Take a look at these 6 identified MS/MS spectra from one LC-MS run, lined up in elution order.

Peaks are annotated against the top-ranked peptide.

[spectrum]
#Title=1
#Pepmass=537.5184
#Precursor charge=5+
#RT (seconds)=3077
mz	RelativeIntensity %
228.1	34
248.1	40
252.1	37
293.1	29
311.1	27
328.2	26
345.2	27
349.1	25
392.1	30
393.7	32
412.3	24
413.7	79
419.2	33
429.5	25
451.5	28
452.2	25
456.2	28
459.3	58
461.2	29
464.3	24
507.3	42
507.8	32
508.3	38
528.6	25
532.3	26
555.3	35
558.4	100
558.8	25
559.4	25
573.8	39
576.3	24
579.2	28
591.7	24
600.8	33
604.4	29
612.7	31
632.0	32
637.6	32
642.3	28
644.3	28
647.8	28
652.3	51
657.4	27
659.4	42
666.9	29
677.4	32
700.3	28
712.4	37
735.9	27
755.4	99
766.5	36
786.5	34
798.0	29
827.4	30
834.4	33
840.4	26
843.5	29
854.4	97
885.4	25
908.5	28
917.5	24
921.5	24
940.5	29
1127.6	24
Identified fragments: 459.3 = y4, 558.4 = y5 +V, 657.4 = y6 +V, 786.5 = y7 +E, 393.7 = y7++, 843.5 = y8 +G, 700.3 = y13++, 735.9 = y14++ +A, 464.3 = b5, 755.4 = b8 +SFG, 854.4 = b9 +V, 921.5 = b18++, 940.5 = b19-H2O++
Best candidate: VIGHGSFGVVFLAKVVETGEVVAIKK
How sure: fairly high
Other possibilities: none close
PTMs: none; Calculated monoisotopic mass: 2682.5473 Da; Mass error: +3.1 ppm; Bonds covered: 10 of 25; Protein: Protein kinase A (B5THA3)

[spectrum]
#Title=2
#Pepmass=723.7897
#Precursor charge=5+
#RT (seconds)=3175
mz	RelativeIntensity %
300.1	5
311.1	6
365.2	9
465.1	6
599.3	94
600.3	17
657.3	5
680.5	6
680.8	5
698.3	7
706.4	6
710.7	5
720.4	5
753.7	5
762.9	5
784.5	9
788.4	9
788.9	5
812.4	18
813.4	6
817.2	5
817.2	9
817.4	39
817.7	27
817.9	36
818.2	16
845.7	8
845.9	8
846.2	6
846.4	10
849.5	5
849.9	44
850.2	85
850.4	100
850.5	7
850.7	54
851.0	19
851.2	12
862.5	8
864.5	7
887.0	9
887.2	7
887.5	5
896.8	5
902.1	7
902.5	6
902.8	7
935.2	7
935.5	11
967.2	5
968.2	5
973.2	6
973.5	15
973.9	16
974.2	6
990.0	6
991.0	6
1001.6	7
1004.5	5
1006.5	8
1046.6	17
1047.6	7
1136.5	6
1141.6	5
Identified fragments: 365.2 = y3 +SMK, 599.3 = y5 +PH, 812.4 = y7 +NV, 784.5 = y23+++, 818.2 = y24+++ +T, 465.1 = b4, 990.0 = b19++, 1046.6 = b20++ +L, 973.5 = b29+++, 935.5 = a9 or b28+++, 600.3 = y5 isotope, 813.4 = y7 isotope
Best candidate: AFMDTGLARVTTGARIFAVLKGVVDGGVNVPHSMK
How sure: fairly high
Other possibilities: none close
PTMs: none; Calculated monoisotopic mass: 3613.9225 Da; Mass error: -2.9 ppm; Bonds covered: 9 of 34; Protein: 60S large subunit ribosomal protein uL18 (A0A7L5NT06)

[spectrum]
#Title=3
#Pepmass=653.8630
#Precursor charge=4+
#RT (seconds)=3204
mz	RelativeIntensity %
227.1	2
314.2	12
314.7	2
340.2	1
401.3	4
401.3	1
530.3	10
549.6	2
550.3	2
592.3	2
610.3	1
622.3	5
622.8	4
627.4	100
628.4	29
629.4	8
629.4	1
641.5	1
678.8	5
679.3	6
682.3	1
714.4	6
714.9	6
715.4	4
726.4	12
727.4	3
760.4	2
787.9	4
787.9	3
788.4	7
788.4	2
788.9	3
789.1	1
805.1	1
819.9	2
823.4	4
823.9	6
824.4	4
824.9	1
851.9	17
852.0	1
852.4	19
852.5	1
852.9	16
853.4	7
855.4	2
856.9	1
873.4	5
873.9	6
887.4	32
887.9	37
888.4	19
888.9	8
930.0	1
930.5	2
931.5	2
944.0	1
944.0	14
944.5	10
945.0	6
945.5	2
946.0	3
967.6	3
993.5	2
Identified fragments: 401.3 = y3 +LLR, 530.3 = y4 +E, 627.4 = y5 +P, 314.2 = y5++, 726.4 = y6 +V, 967.6 = y9 +GAL, 622.3 = b11++, 714.4 = b13++ +LA, 787.9 = b14++ +F, 823.4 = b15++ +A, 852.4 = b16++ +G, 887.9 = b17++ +A, 944.0 = b18++ +L, 628.4 = y5 isotope, 727.4 = y6 isotope
Best candidate: VSEVFHGRLAM[+15.9949]LAFAGALVPELLR
How sure: fairly high
Other possibilities: none close
PTMs: oxidation on M11; Calculated monoisotopic mass: 2611.4308 Da; Mass error: -3.0 ppm; Bonds covered: 10 of 23; Protein: Chloroplast light-harvesting complex I protein (Lhca9, A8HPE0)

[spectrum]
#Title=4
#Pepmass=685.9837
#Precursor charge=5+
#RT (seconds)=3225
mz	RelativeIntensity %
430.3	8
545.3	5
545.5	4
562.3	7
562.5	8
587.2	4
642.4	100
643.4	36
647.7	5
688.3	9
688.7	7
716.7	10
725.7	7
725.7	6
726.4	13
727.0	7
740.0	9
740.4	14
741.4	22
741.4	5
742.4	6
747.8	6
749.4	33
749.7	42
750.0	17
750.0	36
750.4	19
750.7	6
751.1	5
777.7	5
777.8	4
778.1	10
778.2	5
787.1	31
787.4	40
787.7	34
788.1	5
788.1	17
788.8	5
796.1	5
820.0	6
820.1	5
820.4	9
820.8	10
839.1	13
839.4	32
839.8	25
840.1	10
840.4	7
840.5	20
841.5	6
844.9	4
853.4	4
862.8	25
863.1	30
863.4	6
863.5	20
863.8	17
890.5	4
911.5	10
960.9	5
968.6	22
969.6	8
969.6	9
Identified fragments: 430.3 = y4, 545.3 = y5 +D, 642.4 = y6 +P, 741.4 = y7 +V, 911.5 = y9 +AV, 968.6 = y10 +G, 688.3 = b17+++, 749.7 = b19+++ +LA, 787.4 = b20+++ +I, 820.4 = b21+++ +V, 839.4 = b22+++ +G, 863.1 = b23+++ +A, 643.4 = y6 isotope, 969.6 = y10 isotope
Best candidate: VFERMRVSEVYHGRLAMLAIVGAVVPDILGK
How sure: fairly high
Other possibilities: none close
PTMs: none; Calculated monoisotopic mass: 3424.8839 Da; Mass error: -0.5 ppm; Bonds covered: 10 of 30; Protein: Chloroplast light-harvesting complex I protein (Lhca5, A8HPC6)

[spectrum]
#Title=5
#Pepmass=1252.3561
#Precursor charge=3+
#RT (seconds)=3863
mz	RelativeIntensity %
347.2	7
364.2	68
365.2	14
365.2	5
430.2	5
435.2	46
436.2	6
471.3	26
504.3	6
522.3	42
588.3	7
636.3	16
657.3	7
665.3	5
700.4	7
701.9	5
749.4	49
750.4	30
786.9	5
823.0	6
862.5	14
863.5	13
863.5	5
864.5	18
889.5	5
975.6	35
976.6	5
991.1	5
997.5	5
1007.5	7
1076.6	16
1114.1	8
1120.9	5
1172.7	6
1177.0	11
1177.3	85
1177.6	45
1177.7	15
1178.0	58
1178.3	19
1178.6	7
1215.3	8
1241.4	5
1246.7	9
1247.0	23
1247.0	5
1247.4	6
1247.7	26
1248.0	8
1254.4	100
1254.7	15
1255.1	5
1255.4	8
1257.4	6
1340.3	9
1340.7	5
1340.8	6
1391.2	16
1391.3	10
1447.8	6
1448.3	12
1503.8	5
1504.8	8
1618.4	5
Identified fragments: 471.3 = y5, 657.3 = y7 +GE, 1007.5 = y18++, 1178.0 = y21++ +ELV, 1340.3 = y24++ +LVL, 1503.8 = y27++ +LLT, 1177.0 = y32+++, 364.2 = b3 +LIH, 435.2 = b4 +A, 522.3 = b5 +S, 636.3 = b6 +N, 749.4 = b7 +L, 862.5 = b8 +L, 975.6 = b9 +L, 1076.6 = b10 +T, 504.3 = b5-H2O, 1172.7 = b11-NH3, 1246.7 = p-H2O+++, 365.2 = b3 isotope, 436.2 = b4 isotope, 750.4 = b7 isotope, 976.6 = b9 isotope
Best candidate: LIHASNLLLTLVLELVFFFAAETWREAGEGPLGK
How sure: fairly high
Other possibilities: none close
PTMs: none; Calculated monoisotopic mass: 3754.0498 Da; Mass error: -0.9 ppm; Bonds covered: 13 of 33

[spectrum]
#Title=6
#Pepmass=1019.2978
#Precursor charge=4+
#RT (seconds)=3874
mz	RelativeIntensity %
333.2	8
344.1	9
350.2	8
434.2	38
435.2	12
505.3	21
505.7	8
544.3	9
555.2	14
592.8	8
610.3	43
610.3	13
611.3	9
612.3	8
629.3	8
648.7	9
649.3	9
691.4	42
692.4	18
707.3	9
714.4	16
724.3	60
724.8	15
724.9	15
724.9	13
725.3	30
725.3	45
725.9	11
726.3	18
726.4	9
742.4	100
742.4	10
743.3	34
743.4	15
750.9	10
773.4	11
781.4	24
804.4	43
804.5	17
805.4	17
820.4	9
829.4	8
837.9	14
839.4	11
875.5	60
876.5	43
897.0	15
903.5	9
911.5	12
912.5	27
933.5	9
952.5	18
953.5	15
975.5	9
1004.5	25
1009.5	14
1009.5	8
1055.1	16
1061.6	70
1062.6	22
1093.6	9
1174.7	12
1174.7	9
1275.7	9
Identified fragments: 333.2 = y3 +SVK, 434.2 = y4 +T, 505.3 = y5 +A, 691.4 = y6 +W, 804.4 = y7 +L, 875.5 = y8 +A, 1061.6 = y9 +W, 1174.7 = y10 +I, 1275.7 = y11 +T, 629.3 = b7, 742.4 = b8 +L, 839.4 = b9 +P, 952.5 = b10 +L, 1009.5 = b11 +G, 911.5 = b18++, 1004.5 = b19++ +W, 555.2 = b6-NH3, 724.3 = b8-H2O, 544.3 = a6, 714.4 = a8, 435.2 = y4 isotope, 692.4 = y6 isotope, 876.5 = y8 isotope, 1062.6 = y9 isotope
Best candidate: LNGEGTGLPLGINDPILFWVMLTVFTTIWALWATSVK
How sure: fairly high
Other possibilities: none close
PTMs: none; Calculated monoisotopic mass: 4073.1740 Da; Mass error: -2.9 ppm; Bonds covered: 16 of 36; Protein: PSII 6.1 kDa protein (psbW, D8VER0)

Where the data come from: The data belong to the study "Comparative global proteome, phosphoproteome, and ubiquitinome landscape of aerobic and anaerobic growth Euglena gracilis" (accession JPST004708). The sample originates from Euglena gracilis. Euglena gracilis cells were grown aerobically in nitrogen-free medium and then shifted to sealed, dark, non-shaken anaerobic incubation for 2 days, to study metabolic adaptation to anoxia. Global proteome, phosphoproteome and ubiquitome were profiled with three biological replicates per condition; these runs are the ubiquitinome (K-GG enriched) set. Recorded for this sample: strain: NIES-48; material: cells; treatment: aerobic; medium: nitrogen-free modified Cramer-Myers medium pH 3.5; extract: K-epsilon-GG ubiquitin remnant peptide enrichment; method: timsTOF HT, 60 min gradient, DDA. Protease: trypsin. Fragment masses are of low resolution, good to about 0.5 m/z.